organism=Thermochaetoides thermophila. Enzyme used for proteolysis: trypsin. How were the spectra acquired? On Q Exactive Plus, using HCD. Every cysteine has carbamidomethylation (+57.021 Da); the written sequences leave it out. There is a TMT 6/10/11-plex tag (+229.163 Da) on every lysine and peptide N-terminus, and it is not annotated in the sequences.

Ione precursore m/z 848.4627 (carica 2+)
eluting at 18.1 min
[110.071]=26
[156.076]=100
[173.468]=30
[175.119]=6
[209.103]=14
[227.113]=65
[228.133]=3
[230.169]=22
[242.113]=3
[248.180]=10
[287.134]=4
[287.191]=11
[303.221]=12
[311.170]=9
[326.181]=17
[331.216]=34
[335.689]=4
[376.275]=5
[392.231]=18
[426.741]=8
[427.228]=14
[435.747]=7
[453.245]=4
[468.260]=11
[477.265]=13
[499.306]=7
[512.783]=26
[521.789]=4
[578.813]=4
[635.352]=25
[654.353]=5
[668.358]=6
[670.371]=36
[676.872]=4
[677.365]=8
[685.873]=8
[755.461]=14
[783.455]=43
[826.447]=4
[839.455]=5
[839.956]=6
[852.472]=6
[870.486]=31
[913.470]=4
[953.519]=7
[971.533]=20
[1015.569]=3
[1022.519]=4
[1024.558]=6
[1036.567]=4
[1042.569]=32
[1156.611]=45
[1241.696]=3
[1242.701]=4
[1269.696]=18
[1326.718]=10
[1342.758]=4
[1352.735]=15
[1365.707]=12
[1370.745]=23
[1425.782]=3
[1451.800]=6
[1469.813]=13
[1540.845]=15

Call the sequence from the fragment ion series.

Precursor m/z 848.4627, charge 2+, neutral mass 1694.911 Da.

With water plus a proton (19.018) as the starting point, the y ladder from the C-terminus reads:
y1 156.076: +137.058 = H
y2 227.113: +71.037 = A
y3 326.181: +99.068 = V
y4 427.228: +101.047 = T
y6 654.353: +227.125 = a mass that would fit A + R, or L/I + N, or Q + V
y? 913.470: +259.117 = a mass that would fit C(+57.02) + V, or M + Q
y? 1365.707: +452.237 = residues left unassigned
Last y ion to MH+: 330.21 = T with the terminal +229.16

In the b series, reading runs from the N-terminus and begins at a proton (1.007):
b1 331.216: +330.209 = T with the terminal +229.16
b3 499.306: +168.090 = a mass that would fit A + P
b5 670.371: +171.065 = a mass that would fit G + N
b6 783.455: +113.084 = L/I
b7 870.486: +87.031 = S
b8 971.533: +101.047 = T
b9 1042.569: +71.036 = A
b10 1156.611: +114.042 = N
b11 1269.696: +113.085 = L/I
b12 1370.745: +101.049 = T
b13 1469.813: +99.068 = V
b14 1540.845: +71.032 = A
(MH+ - H2O) less the final b ion: 137.06 = H

Partial sequence: T(168.090 Da)(171.065 Da)LSTANLTVAH. L stands for leucine or isoleucine, which have the same mass.

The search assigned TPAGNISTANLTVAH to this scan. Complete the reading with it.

168.090 Da is PA, whose residues add up to 168.090.
171.065 Da is GN, whose residues add up to 171.064.
Peptide mass: 1694.915 Da (calculated).

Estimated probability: 99%
Labelled peaks: 156.076 is y1, 227.113 is y2, 1156.611 is b10, 783.455 is b6, 670.371 is b5, 331.216 is b1, 1042.569 is b9, 870.486 is b7, 110.071 is immonium H, 1370.745 is b12, 230.169 is cleaved tag, 971.533 is b8, 1269.696 is b11, 326.181 is y3, 1540.845 is b14, 1352.735 is b12-H2O, 755.461 is a6, 427.228 is y4, 209.103 is y2-H2O, 1469.813 is b13, 303.221 is a1, 1365.707 is y14, 953.519 is b8-H2O, 499.306 is b3, 1451.800 is b13-H2O, 1024.558 is b9-H2O, 852.472 is b7-H2O, 839.956 is parent-NH3++, 654.353 is y6, 839.455 is parent-H2O++, 1242.701 is a11 isotope, 453.245 is int(PAGNI), 287.134 is int(TAN), 913.470 is y9, 1241.696 is a11, 228.133 is int(NI)